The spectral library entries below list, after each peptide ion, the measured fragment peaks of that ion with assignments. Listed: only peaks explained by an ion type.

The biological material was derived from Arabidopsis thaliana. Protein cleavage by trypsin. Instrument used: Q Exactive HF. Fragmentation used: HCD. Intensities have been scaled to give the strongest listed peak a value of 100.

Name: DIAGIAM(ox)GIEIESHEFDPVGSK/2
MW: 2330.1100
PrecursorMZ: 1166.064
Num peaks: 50
129.102 3 y1-H2O
147.112 3 y1
197.127 2 internal-PV
201.123 7 a2
229.118 9 b2
234.144 2 y2
242.151 5 internal-IAG
291.166 26 y3
300.155 8 b3
329.181 3 a4
341.181 2 internal-PVGS
357.177 50 b4
389.186 3 internal-GIAM(ox)
390.231 2 y4
442.265 17 a5
469.277 3 y5-H2O
470.260 16 b5
487.287 100 y5
513.301 3 a6
523.292 2 b6-H2O
541.298 13 b6
602.315 14 y6
624.338 2 b7-CH4SO
660.342 2 a7
688.334 10 b7
745.356 6 b8
749.382 8 y7
858.429 8 b9
878.422 10 y8
895.913 2 y16(2+)
896.415 3 y16(2+)+i
899.434 6 y17-CH4SO(2+)
931.436 12 y17(2+)
1015.479 7 y9
1016.487 16 y19(2+)
1052.004 12 y20(2+)
1102.518 15 y10
1134.068 31 p-CH4SO(2+)
1157.053 6 p-H2O(2+)
1157.541 8 p-NH3(2+)
1231.560 14 y11
1344.649 14 y12
1453.697 2 b14
1473.703 14 y13
1586.758 2 y14
1643.790 13 y15
1729.788 2 b16
1790.839 2 y16
1791.828 3 y16+i
1844.846 14 b17
Match confidence: 99%